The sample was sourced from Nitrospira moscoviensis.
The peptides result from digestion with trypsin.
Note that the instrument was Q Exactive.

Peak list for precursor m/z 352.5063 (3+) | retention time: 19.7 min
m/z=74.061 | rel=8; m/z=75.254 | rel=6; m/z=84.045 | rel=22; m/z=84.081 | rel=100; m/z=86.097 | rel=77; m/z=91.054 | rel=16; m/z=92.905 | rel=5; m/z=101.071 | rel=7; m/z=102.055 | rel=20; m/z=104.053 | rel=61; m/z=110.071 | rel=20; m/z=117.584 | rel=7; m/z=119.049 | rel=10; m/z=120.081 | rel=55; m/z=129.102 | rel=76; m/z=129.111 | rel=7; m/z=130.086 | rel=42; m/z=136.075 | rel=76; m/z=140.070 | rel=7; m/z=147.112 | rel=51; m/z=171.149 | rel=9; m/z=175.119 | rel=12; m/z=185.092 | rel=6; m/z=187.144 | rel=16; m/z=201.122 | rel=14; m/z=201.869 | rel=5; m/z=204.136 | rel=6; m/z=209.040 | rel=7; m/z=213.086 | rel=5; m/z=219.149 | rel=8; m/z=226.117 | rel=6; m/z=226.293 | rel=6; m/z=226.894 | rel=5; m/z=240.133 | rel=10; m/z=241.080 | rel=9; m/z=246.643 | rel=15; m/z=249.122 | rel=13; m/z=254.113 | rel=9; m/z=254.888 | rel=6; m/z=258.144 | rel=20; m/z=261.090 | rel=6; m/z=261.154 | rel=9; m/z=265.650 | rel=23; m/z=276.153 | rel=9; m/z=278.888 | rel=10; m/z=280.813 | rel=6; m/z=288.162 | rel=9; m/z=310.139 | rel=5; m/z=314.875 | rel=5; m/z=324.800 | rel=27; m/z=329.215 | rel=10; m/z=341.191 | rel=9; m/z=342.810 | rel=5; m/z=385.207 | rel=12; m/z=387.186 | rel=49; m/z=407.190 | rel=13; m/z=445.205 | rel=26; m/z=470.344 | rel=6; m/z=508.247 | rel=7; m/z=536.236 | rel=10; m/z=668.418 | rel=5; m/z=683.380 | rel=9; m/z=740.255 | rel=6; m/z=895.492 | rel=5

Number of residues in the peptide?
Residues: 8.

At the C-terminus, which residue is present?
K, lysine.

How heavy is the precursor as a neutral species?
That works out to 1054.497 Da: (m/z − 1.00728) × 3.

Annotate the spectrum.
74.061 y1++
84.045 immonium E-H2O
84.081 immonium K-NH3
86.097 immonium L/I
102.055 immonium E
104.053 immonium M
129.102 y1-H2O
130.086 y1-NH3
136.075 immonium Y
147.112 y1
258.144 y2-H2O
276.153 y2
387.186 y3-H2O
407.190 b3
536.236 y4

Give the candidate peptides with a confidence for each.
YKDLMEEK (highly likely, 95%)